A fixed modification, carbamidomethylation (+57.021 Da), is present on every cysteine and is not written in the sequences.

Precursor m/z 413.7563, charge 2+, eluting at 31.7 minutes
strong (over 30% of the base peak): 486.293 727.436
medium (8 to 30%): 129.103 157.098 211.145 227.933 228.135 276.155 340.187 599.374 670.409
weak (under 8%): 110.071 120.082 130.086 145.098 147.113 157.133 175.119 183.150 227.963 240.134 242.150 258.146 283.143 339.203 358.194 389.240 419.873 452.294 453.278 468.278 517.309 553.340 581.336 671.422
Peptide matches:
1. VGALPLEK | high
Calculated monoisotopic mass: 825.4960 Da
Precursor mass error: +2.5 ppm
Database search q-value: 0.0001
Observed mass: 825.498 Da
Interpreted peaks: y4 (486.293) | y7 (727.436) | b2 (157.098) | int. PLE (340.187) | y2 (276.155) | y5 (599.374) | b3 (228.135) | y6 (670.409) | a2 (129.103) | int. LP (211.145) | int. GALP (339.203) | int. LP-CO (183.150) | y2-H2O (258.146) | y3 (389.240) | y1 (147.113) | y4-H2O (468.278) | y1-NH3 (130.086) | int. GAL (242.150)

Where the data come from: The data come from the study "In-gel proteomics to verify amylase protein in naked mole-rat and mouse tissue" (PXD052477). The study covers Mus musculus and Heterocephalus glaber. Recorded for this sample: extract: in-gel tryptic digest. Peptides were produced with trypsin as the protease. Spectra from Orbitrap Exploris 480, fragmentation method HCD.